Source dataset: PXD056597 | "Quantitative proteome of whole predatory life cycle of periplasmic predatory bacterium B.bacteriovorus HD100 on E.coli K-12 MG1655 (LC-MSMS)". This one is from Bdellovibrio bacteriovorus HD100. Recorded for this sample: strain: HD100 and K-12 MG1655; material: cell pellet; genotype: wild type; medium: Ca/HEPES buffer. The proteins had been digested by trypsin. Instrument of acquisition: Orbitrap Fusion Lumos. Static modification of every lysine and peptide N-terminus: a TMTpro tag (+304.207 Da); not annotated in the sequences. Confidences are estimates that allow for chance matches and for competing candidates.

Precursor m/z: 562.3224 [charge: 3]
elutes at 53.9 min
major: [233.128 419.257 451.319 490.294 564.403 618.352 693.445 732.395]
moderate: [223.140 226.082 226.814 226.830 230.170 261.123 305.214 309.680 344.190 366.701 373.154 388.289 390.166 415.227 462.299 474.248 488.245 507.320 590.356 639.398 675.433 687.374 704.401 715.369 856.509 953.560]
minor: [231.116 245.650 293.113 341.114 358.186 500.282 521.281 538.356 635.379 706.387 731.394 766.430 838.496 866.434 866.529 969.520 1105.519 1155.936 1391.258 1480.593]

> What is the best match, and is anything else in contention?
NAQNPYELK
P(correct): 0.99
Close rivals: -

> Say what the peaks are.
451.319 (y1), 564.403 (y2), 693.445 (y3), 856.509 (y4), 953.560 (y5), 419.257 (b1), 490.294 (b2), 618.352 (b3), 732.395 (b4), 675.433 (y3-H2O), 838.496 (y4-H2O), 715.369 (b4-NH3), 462.299 (a2), 590.356 (a3), 704.401 (a4), 233.128 (PY-CO internal), 261.123 (PY internal), 293.113 (YE internal), 390.166 (PYE internal), 305.214 (tag ion)

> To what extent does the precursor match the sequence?
Expected m/z 562.3220; deviation +0.7 ppm.

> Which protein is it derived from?
PtrB protein (ptrB, Q6MII2), residues 363 to 371.

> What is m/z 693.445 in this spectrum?
For m/z 693.445, the assignment is y3: the last 3 residues (ELK), charge 1+.

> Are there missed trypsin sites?
No site was missed.